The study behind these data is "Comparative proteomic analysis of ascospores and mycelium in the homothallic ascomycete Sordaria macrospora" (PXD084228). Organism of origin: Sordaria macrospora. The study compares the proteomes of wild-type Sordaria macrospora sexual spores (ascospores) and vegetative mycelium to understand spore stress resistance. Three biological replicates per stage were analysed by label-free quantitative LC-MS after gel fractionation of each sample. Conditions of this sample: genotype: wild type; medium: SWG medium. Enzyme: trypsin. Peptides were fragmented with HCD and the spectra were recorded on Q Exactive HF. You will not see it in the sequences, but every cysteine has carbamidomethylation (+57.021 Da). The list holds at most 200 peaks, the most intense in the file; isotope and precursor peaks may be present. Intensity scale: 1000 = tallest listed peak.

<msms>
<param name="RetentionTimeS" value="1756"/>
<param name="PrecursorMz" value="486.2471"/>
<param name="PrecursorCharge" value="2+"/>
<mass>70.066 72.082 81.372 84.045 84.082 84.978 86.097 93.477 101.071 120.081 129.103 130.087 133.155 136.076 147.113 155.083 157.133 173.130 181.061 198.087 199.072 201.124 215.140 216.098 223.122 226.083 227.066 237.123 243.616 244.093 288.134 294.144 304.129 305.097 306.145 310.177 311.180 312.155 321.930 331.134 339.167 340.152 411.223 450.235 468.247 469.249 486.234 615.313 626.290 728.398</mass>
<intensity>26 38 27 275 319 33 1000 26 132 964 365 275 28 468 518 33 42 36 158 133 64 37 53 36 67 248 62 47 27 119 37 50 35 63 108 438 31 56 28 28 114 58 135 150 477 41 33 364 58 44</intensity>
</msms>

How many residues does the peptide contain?
Residue count: 8.

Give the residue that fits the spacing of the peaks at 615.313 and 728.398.
The gap is 113.085, which matches leucine or isoleucine (L/I), residue mass 113.084.

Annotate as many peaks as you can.
y1 +K (147.11), y2 +Y (310.18), y3 +T (411.22), y4 +G (468.25), y5 +F (615.31), y6 +L (728.40), b2 +QD (244.09), y1-18 (129.10), y1-17 (130.09), y4-18 (450.24), b2-18 (226.08), b2-17 (227.07), b3-18 (339.17), b3-17 (340.15), a1 (101.07), a2 (216.10), int FGT-18 (288.13), int FGT (306.15), imm Q-17 (84.05), imm K-17 (84.08), imm L/I (86.10), imm F (120.08), imm Y (136.08), y2 iso1 (311.18), y4 iso1 (469.25)

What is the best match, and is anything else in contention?
1) QDLFGTYK, confident, 99%